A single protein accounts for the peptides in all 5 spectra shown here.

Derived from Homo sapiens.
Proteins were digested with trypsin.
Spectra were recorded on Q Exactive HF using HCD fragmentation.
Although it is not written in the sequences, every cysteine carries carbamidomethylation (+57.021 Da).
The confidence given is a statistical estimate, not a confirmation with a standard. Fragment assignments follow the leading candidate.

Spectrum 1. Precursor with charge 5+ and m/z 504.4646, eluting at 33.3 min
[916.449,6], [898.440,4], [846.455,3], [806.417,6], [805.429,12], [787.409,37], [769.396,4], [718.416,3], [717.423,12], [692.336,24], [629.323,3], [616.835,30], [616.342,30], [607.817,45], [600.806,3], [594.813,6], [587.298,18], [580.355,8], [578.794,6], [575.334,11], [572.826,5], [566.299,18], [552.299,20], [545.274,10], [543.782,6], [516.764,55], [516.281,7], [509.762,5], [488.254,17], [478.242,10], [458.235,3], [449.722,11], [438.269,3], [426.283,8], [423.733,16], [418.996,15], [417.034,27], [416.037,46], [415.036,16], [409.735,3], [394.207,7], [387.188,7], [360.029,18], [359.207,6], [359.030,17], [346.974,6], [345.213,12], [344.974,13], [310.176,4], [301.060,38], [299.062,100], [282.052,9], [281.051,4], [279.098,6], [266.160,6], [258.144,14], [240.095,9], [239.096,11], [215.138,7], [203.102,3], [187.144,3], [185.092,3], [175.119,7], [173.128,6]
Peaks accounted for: 310.176 (y2 +YK), 438.269 (y3 +K), 575.334 (y4 +H), 787.409 (y6 +PD), 394.207 (y6²⁺), 916.449 (y7 +E), 543.782 (y9²⁺ +GL), 587.298 (y10²⁺ +S), 426.283 (b4), 580.355 (b6 +PG), 717.423 (b7 +H), 359.207 (b7²⁺), 846.455 (b8 +E), 423.733 (b8²⁺), 488.254 (b9²⁺ +E), 516.764 (b10²⁺ +G), 566.299 (b11²⁺ +V), 769.396 (y6-H2O), 898.440 (y7-H2O), 449.722 (y7-H2O²⁺), 578.794 (y10-NH3²⁺), 607.817 (b12-H2O²⁺), 258.144 (internal-GVT), 387.188 (internal-EGVT), 478.242 (internal-PDHK)
Top candidate: AVRVPGHEEGVTISGLEPDHKYK 99%

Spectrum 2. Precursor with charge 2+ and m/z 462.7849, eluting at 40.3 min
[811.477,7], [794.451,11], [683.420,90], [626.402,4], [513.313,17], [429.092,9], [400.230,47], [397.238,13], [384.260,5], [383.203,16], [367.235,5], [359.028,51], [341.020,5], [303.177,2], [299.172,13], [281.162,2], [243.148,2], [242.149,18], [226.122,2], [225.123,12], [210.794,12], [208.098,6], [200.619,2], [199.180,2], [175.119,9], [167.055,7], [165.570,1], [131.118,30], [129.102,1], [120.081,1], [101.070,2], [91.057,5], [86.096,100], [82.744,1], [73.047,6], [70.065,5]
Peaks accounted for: 175.119 (y1 +R), 303.177 (y3 +GA), 400.230 (y4 +P), 200.619 (y4²⁺), 513.313 (y5 +I), 626.402 (y6 +L), 683.420 (y7 +G), 811.477 (y8 +Q), 242.149 (b2 +LQ), 299.172 (b3 +G), 383.203 (y4-NH3), 794.451 (y8-NH3), 225.123 (b2-NH3), 281.162 (b3-H2O), 70.065 (imm P), 86.096 (imm L/I), 101.070 (imm Q)
Top candidate: LQGLIPGAR 99%

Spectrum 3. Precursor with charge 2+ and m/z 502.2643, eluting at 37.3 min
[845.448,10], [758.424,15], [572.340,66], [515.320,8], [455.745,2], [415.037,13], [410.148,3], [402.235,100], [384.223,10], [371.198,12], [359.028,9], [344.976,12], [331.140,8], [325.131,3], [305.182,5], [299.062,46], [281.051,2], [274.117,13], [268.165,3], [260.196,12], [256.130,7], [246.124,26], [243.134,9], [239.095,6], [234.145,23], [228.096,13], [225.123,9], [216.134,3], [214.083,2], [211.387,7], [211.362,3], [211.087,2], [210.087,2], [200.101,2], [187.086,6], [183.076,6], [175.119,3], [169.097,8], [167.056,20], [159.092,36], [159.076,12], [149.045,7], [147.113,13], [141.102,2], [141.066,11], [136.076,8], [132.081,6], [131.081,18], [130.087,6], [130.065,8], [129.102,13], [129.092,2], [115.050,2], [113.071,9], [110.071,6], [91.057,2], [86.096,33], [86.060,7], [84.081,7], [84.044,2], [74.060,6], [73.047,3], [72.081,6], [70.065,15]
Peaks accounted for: 147.113 (y1 +K), 234.145 (y2 +S), 305.182 (y3 +A), 402.235 (y4 +P), 515.320 (y5 +L), 572.340 (y6 +G), 758.424 (y7 +W), 845.448 (y8 +S), 159.076 (b2 +GT), 129.102 (y1-H2O), 130.087 (y1-NH3), 216.134 (y2-H2O), 384.223 (y4-H2O), 371.198 (y7-NH3²⁺), 141.066 (b2-H2O), 228.096 (b3-H2O), 131.081 (a2), 141.102 (internal-PA-CO), 169.097 (internal-PA), 246.124 (internal-SW-CO), 256.130 (internal-PAS), 268.165 (internal-GLP), 274.117 (internal-SW), 331.140 (internal-SWG), 70.065 (imm P), 74.060 (imm T), 84.081 (imm K-NH3), 86.096 (imm L/I), 159.092 (imm W)
Top candidate: GTSWGLPASK 99%

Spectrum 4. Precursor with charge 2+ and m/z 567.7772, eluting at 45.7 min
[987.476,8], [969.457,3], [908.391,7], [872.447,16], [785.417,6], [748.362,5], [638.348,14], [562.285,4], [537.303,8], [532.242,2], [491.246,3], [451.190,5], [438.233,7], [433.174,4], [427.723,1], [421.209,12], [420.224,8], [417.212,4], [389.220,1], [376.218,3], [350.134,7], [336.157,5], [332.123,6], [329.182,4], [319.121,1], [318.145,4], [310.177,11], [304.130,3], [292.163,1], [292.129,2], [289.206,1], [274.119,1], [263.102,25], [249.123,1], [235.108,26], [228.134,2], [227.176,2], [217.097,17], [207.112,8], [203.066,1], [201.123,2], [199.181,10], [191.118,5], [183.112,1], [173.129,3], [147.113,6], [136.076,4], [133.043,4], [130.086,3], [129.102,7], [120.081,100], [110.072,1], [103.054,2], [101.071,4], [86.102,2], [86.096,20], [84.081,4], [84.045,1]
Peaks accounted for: 147.113 (y1 +K), 310.177 (y2 +Y), 438.233 (y3 +Q), 537.303 (y4 +V), 638.348 (y5 +T), 785.417 (y6 +F), 872.447 (y7 +S), 987.476 (y8 +D), 263.102 (b2 +FD), 350.134 (b3 +S), 129.102 (y1-H2O), 130.086 (y1-NH3), 292.163 (y2-H2O), 420.224 (y3-H2O), 421.209 (y3-NH3), 427.723 (y7-H2O²⁺), 969.457 (y8-H2O), 332.123 (b3-H2O), 235.108 (a2), 173.129 (internal-TV-CO), 183.112 (internal-TV-H2O), 201.123 (internal-TV), 203.066 (internal-DS), 228.134 (internal-VQ), 249.123 (internal-FT), 292.129 (internal-QY), 318.145 (internal-SFT-H2O), 329.182 (internal-TVQ), 336.157 (internal-SFT), 84.045 (imm Q-NH3), 84.081 (imm K-NH3), 101.071 (imm Q), 120.081 (imm F), 136.076 (imm Y)
Top candidate: FDSFTVQYK 99%

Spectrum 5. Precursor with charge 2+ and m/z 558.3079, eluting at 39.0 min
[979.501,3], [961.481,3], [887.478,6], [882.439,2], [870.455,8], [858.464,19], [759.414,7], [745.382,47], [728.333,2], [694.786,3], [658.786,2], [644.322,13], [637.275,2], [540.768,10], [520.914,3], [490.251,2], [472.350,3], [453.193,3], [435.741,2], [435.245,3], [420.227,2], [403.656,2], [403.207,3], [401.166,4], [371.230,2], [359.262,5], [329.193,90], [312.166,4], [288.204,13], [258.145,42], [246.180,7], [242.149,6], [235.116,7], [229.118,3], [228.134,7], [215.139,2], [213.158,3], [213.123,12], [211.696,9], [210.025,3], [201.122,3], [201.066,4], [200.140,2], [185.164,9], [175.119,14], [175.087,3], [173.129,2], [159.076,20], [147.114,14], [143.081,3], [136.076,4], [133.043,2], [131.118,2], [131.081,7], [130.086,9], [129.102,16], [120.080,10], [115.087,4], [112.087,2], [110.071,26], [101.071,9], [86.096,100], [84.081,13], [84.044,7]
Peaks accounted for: 175.119 (y1 +R), 329.193 (y3 +PG), 745.382 (y7), 858.464 (y8 +I), 159.076 (b2 +SA), 258.145 (b3 +V), 371.230 (b4 +I), 312.166 (y3-NH3), 131.081 (a2), 173.129 (internal-SL-CO), 185.164 (internal-VI-CO), 201.122 (internal-SL), 213.158 (internal-VI), 215.139 (internal-IT), 229.118 (internal-LD), 86.096 (imm L/I), 112.087 (imm R-NH3)
Top candidate: SAVITSLDPGR 95%

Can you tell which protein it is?
Tenascin-X (TNXB, P22105).